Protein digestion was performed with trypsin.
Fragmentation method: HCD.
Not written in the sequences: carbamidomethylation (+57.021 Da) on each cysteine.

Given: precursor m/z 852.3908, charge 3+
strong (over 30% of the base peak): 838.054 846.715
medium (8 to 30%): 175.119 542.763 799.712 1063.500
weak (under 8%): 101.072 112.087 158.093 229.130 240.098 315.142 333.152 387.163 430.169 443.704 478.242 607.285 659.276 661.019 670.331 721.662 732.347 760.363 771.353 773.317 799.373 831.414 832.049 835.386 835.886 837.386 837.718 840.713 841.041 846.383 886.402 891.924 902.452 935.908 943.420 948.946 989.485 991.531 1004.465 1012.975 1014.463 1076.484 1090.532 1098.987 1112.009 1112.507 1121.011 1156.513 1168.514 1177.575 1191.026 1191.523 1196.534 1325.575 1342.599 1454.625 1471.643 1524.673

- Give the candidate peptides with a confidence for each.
  [Carbamyl]-DRDTQNLQAQEEEREFYNAR 0.99

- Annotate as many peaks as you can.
  Imm-Q 101.072, Imm-R-NH3 112.087, y(1)-NH3 158.093, y(1) 175.119, y(2)-NH3 229.130, b(2) 315.142, b(6)²⁺ 387.163, b(3) 430.169, b(7)²⁺ 443.704, y(7)²⁺ 478.242, y(8)²⁺ 542.763, b(10)²⁺ 607.285, b(5) 659.276, y(5) 670.331, y(12)²⁺ 771.353, b(6) 773.317, y(6) 799.373, y(19)³⁺ 799.712, y(13)²⁺ 835.386, parent-H2O³⁺ 846.383, parent-NH3³⁺ 846.715, b(7) 886.402, y(14)²⁺ 891.924, b(15)²⁺ 943.420, y(15)²⁺ 948.946, y(16)-NH3²⁺ 1004.465, y(16)²⁺ 1012.975, b(8) 1014.463, y(17)²⁺ 1063.500, y(18)-H2O²⁺ 1112.009, y(18)-NH3²⁺ 1112.507, y(18)²⁺ 1121.011, b(19)²⁺ 1191.026, b(10)-NH3 1196.534, b(11)-NH3 1325.575, b(11) 1342.599, b(12)-NH3 1454.625, b(12) 1471.643, y(12)-NH3 1524.673